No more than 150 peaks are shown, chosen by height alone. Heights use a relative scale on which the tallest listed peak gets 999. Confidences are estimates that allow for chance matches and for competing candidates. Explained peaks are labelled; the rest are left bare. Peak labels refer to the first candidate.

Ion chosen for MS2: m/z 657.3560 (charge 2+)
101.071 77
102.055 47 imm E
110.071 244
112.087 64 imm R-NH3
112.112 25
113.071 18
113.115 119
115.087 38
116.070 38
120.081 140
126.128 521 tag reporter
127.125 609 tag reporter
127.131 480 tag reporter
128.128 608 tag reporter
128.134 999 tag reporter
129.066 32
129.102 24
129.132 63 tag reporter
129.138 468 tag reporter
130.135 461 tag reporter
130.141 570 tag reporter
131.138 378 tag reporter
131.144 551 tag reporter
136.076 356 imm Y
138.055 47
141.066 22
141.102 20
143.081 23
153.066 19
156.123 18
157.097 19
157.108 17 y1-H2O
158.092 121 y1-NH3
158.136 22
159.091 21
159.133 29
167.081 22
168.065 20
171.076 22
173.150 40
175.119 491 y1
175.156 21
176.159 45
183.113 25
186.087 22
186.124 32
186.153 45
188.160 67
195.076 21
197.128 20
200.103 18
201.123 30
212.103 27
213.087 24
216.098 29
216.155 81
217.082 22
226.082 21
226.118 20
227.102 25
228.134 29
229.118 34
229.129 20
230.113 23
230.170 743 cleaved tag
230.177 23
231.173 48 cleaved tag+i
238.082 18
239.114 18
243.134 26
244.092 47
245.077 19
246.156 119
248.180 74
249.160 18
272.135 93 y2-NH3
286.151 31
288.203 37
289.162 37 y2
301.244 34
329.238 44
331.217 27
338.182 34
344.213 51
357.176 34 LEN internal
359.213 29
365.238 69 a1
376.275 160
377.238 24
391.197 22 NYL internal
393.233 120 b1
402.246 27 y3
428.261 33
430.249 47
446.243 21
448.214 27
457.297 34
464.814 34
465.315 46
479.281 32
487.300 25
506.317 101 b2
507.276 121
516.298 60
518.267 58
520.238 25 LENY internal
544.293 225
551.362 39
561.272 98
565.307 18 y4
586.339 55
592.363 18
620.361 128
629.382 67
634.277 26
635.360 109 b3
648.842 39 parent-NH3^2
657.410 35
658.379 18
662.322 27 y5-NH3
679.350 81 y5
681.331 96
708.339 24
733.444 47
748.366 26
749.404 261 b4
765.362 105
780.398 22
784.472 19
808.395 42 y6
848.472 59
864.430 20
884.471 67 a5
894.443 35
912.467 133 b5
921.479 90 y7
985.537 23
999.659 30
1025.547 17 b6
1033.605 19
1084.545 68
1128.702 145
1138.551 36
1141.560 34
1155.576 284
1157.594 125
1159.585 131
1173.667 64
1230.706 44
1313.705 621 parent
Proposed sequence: [+229.1629]-YLENYLNR (near certain)
Formula: C57[13C]4H93N14[15N]O17; Precursor error: -0.3 ppm; Share of listed intensity explained: 64%; Bond coverage: 7 of 7; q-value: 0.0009; Measured neutral mass: 1312.697 Da

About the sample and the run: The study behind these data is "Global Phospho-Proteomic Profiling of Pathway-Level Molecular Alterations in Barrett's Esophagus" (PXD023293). The analysed material came from Homo sapiens. Recorded for this sample: material: esophageal biopsy; multiplexed: Barrett's esophagus, paired adjacent normal and non-Barrett's control biopsies. The protein sample was treated with trypsin for digestion. Instrument: Q Exactive HF-X. Fragment peaks have been charge-reduced to 1+ wherever their charge could be determined.